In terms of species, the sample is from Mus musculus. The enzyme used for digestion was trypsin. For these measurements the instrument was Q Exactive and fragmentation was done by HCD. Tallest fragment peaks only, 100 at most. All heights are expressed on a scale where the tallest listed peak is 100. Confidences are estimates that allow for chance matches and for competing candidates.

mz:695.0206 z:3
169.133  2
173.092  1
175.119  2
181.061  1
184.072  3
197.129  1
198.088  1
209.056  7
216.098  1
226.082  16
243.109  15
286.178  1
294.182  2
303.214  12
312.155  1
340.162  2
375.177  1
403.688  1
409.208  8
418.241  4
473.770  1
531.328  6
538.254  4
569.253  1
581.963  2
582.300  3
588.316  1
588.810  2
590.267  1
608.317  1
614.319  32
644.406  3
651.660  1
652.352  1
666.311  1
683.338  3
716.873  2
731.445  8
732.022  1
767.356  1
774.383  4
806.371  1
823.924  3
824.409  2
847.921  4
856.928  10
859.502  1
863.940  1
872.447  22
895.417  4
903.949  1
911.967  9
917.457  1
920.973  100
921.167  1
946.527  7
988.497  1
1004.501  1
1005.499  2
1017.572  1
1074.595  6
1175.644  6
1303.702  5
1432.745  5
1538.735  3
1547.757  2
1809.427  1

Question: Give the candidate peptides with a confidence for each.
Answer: NQPPVDEGATGASQSLLDRK 99%

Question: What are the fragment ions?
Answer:
169.133 internal PV-CO
173.092 internal AT
197.129 internal PV
198.088 internal SQ-H2O
216.098 internal SQ
226.082 b2-NH3
243.109 b2
294.182 internal PPV
303.214 y2
312.155 internal PVD
340.162 b3
409.208 internal PPVD
418.241 y3
473.770 y8^2
531.328 y4
538.254 internal PPVDE
569.253 internal PVDEGA
581.963 y17^3
582.300 y17^3 M+1
588.316 y11^2
614.319 y18^3
644.406 y5
652.352 y13^2
716.873 y14^2
731.445 y6
774.383 y15^2
823.924 y16^2
859.502 y7
863.940 y17-NH3^2
872.447 y17^2
911.967 y18-H2O^2
920.973 y18^2
946.527 y8
1017.572 y9
1074.595 y10
1175.644 y11
1303.702 y13
1432.745 y14
1547.757 y15